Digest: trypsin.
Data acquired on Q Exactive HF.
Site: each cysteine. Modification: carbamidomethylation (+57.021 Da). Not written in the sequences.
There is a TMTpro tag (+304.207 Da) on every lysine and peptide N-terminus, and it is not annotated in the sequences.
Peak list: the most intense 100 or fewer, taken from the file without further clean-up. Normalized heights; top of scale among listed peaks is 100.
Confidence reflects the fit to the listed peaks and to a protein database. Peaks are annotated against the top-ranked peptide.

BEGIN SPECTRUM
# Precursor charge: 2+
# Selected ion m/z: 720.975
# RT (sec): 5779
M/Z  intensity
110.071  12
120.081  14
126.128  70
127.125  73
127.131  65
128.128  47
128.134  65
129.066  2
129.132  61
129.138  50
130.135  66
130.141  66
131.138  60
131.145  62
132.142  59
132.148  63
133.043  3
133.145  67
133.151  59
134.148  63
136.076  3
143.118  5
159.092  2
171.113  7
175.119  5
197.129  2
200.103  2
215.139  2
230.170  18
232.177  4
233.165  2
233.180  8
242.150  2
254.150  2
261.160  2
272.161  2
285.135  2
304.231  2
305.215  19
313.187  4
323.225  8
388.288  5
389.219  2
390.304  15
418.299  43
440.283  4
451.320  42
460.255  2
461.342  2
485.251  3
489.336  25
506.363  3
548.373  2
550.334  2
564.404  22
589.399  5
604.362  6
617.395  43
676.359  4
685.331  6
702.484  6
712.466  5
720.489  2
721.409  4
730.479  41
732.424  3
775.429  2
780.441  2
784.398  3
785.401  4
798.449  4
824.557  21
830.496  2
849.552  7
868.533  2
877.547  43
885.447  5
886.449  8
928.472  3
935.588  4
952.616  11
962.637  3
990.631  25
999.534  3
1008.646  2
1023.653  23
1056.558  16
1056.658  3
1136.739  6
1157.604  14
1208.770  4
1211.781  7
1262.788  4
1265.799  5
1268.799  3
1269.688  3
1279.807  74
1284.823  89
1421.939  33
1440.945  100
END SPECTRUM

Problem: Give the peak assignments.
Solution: 451.320 -> y1, 564.404 -> y2, 824.557 -> y4, 952.616 -> y5, 1023.653 -> y6, 418.299 -> b1, 489.336 -> b2, 617.395 -> b3, 730.479 -> b4, 877.547 -> b5, 990.631 -> b6, 935.588 -> y5-NH3, 390.304 -> a1, 461.342 -> a2, 589.399 -> a3, 702.484 -> a4, 849.552 -> a5, 962.637 -> a6, 712.466 -> prec-NH3^2, 1440.945 -> prec, 313.187 -> int. AQL, 389.219 -> int. QLF, 460.255 -> int. AQLF, 120.081 -> imm. F, 305.215 -> cleaved tag, 126.128 -> reporter ion, 127.125 -> reporter ion, 127.131 -> reporter ion, 128.128 -> reporter ion, 128.134 -> reporter ion, 129.132 -> reporter ion, 129.138 -> reporter ion, 130.135 -> reporter ion, 130.141 -> reporter ion, 131.138 -> reporter ion, 131.145 -> reporter ion, 132.142 -> reporter ion, 132.148 -> reporter ion, 133.145 -> reporter ion, 133.151 -> reporter ion, 134.148 -> reporter ion

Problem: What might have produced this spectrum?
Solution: LAQLFIK
Estimated confidence: 0.99